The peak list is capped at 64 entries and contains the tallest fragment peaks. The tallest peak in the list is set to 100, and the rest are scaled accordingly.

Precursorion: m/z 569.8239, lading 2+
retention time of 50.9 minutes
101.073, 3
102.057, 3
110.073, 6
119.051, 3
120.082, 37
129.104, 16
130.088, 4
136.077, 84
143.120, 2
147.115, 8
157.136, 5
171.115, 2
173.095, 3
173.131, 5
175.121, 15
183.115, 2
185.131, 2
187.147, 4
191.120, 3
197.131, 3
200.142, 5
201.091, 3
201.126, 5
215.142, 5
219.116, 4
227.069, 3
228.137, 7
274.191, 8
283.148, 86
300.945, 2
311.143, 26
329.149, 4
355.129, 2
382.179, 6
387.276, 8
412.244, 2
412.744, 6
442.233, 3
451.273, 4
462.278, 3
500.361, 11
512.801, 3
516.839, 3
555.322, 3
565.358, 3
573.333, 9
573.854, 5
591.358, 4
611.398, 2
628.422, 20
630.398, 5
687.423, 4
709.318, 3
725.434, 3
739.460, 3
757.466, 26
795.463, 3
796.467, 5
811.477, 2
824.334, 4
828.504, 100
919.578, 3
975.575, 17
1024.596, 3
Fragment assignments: imm(Q) 101.073, imm(E) 102.057, imm(F) 120.082, imm(Y) 136.077, int AE-CO 173.095, y1 175.121, int FA-CO 191.120, int AE 201.091, int FA 219.116, y2 274.191, a2 283.148, b2 311.143, int AEQ 329.149, b3 382.179, y3 387.276, int AEQL 442.233, y4 500.361, y5-NH3 611.398, y5 628.422, y6-H2O 739.460, y6 757.466, y7-NH3 811.477, y7 828.504, y8 975.575
Best match: YFAEQLIVR [99%]
Monoisotopic mass: 1137.6182 Da | Precursor mass error: +13.2 ppm | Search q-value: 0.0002 | Source protein: Sugar kinase (KII88_07145, A0AB35G152) | Order not shown by the fragments: none

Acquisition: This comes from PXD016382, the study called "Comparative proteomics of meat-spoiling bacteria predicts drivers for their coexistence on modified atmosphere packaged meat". Protease: trypsin. Acquired on Q Exactive HF-X with HCD.